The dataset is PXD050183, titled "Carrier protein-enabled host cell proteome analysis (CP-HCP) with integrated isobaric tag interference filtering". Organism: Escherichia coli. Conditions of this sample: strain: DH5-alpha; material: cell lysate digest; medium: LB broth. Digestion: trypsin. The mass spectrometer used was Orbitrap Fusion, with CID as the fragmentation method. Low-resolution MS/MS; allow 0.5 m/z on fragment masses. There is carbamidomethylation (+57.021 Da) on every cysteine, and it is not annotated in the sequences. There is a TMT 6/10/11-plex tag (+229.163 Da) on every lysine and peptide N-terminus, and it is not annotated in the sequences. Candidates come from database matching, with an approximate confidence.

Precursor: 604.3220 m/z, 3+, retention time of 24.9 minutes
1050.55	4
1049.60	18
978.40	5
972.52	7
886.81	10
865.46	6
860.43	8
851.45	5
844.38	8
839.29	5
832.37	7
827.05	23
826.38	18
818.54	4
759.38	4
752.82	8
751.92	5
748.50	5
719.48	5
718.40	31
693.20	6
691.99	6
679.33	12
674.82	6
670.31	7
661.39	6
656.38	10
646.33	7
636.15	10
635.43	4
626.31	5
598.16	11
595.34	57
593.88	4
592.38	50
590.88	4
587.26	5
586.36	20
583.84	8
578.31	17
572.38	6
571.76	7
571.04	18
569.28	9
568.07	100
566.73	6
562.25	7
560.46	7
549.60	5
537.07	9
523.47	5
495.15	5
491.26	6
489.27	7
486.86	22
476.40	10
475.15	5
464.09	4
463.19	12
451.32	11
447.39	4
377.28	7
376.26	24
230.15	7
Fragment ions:
mz,ion
376.26,y1
463.19,y2
578.31,y3
679.33,y4
839.29,y5
656.38,b4
844.38,b6
451.32,b7^2
972.52,b8
486.86,b8^2
566.73,b9^2
674.82,b11^2
718.40,b12^2
661.39,y4-H2O
826.38,b6-H2O
377.28,y1 13C
464.09,y2 13C
Putative IDs: {"DVVIGMGACTDSK": "very strong"}
PTMs: only the fixed ones | Formula: C70[13C]8H133N17[15N]2O25S2 | Monoisotopic mass: 1809.9371 Da | Intensity explained: 28% | Cleavages seen: 8 of 12 | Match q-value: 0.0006 | Source protein: Purine nucleoside phosphorylase DeoD-type (deoD, P0ABP9) | Protein positions: 103-115 | Precursor neutral mass: 1809.944 Da